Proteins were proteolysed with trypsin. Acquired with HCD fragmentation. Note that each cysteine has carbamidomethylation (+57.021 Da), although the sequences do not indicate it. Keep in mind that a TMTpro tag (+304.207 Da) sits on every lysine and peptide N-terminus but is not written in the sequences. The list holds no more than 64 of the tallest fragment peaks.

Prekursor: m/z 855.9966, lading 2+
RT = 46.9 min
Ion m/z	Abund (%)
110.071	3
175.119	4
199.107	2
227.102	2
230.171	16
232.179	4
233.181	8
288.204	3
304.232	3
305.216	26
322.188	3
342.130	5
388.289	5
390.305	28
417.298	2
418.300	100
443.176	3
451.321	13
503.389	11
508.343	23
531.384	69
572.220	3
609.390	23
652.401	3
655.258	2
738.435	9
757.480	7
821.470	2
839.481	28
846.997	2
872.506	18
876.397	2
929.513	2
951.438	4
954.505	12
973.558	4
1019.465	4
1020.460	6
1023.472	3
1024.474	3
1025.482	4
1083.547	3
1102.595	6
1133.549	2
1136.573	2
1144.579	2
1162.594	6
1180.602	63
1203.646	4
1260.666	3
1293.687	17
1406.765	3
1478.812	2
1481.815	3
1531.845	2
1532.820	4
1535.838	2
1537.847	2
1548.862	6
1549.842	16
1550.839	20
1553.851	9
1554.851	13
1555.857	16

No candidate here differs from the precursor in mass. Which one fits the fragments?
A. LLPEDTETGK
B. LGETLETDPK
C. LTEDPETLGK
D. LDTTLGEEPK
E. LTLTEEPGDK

Pick A, LLPEDTETGK.

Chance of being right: 99%
Assigned peaks: 199.107 int(PE-CO), 227.102 int(PE), 305.216 tag ion, 342.130 int(PED), 390.305 a1, 418.300 b1, 443.176 int(PEDT), 451.321 y1, 503.389 a2, 508.343 y2, 531.384 b2, 572.220 int(PEDTE), 609.390 y3, 738.435 y4, 757.480 b4, 821.470 y5-H2O, 839.481 y5, 872.506 b5, 954.505 y6, 973.558 b6, 1083.547 y7, 1102.595 b7, 1162.594 y8-H2O, 1180.602 y8, 1203.646 b8, 1260.666 b9, 1293.687 y9